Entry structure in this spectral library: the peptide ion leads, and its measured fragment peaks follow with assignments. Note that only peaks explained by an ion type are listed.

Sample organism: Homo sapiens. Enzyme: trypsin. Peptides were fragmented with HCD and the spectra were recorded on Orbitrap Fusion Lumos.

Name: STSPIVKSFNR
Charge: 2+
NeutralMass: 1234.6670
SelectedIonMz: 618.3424
mz: [120.081, 157.097, 161.092, 171.076, 175.119, 183.150, 185.092, 189.087, 211.144, 228.170, 258.110, 280.167, 298.178, 310.216, 355.161, 397.245, 432.263, 436.233, 480.789, 486.259, 515.297, 523.267, 524.304, 609.827, 651.363, 750.433, 863.516, 960.571, 1047.600]
intensity: [9, 6, 6, 18, 17, 15, 10, 8, 16, 5, 22, 6, 10, 5, 6, 6, 6, 7, 100, 6, 10, 42, 50, 12, 50, 53, 15, 59, 20]
assignment: ["imm F", "SP-CO internal", "a2", "b2-H2O", "y1", "PI-CO internal", "SP internal", "b2", "PI internal", "VK internal", "b3-H2O", "SPI-H2O internal", "SPI internal", "PIV internal", "b4-H2O", "SPIV internal", "y7++", "y3", "y8++", "b5", "y9-H2O++", "y4", "y9++", "prec-NH3++", "y5", "y6", "y7", "y8", "y9"]
Match confidence: 0.99

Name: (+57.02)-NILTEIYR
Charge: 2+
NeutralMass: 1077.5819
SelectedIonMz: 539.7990
mz: [136.076, 144.077, 172.072, 175.119, 197.129, 215.139, 257.161, 268.130, 285.156, 321.157, 338.183, 451.268, 580.311, 681.358, 776.432, 794.442, 907.527]
intensity: [7, 12, 8, 10, 6, 3, 59, 4, 16, 3, 3, 8, 10, 38, 4, 100, 4]
assignment: ["imm Y", "a1", "b1", "y1", "LT-H2O internal", "LT internal", "a2", "b2-NH3", "b2", "y2-NH3", "y2", "y3", "y4", "y5", "y6-H2O", "y6", "y7"]
Match confidence: 0.85